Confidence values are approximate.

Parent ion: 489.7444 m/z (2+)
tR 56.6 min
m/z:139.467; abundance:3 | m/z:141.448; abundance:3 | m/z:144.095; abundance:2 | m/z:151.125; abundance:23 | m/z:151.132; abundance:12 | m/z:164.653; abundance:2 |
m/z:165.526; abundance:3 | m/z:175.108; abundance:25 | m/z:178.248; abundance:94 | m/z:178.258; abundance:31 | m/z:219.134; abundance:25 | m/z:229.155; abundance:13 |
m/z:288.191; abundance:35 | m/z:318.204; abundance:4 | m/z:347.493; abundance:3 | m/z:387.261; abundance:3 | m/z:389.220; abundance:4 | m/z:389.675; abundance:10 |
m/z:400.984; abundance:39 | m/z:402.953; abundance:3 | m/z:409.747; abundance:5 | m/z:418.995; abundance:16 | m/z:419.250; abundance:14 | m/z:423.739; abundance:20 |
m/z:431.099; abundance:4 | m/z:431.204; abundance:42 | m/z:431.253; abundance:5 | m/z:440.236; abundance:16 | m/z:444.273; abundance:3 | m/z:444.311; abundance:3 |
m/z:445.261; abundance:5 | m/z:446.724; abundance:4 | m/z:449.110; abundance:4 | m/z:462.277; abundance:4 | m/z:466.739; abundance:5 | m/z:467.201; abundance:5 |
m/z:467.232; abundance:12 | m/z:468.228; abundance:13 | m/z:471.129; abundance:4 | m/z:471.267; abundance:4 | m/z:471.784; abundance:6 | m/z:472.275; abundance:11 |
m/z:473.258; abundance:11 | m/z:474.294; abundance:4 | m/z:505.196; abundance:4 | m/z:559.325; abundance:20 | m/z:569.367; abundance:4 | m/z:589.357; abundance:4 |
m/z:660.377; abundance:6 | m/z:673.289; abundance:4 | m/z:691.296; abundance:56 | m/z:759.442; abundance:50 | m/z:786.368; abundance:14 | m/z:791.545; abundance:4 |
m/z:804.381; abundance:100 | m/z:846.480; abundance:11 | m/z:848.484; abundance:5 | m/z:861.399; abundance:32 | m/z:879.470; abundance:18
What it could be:
1. IM(ox)DESVLGV (confidence 99%)
Formula: C41H71N9O16S | Theoretical neutral mass: 977.4739 Da | Precursor error: +0.3 ppm | Explained intensity: 31% | Cleavages seen: 5 of 8 | Protein: Cohesin subunit SA-2 (STAG2, Q8N3U4) | Precursor neutral mass: 977.474 Da | Order not shown by the fragments: I1-E4
Peak labels: y2 = 175.108; y3 = 288.191; y4 = 387.261; y5 = 474.294; b4 = 505.196; b6-H2O = 673.289; b6 = 691.296; b7-H2O = 786.368; b7 = 804.381; b8 = 861.399

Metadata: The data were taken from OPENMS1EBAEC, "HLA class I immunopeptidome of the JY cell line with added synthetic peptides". Source organism: Homo sapiens. Conditions of this sample: strain: JY cell line. Digestion protocol: none (no protease). Dissociation method: CID.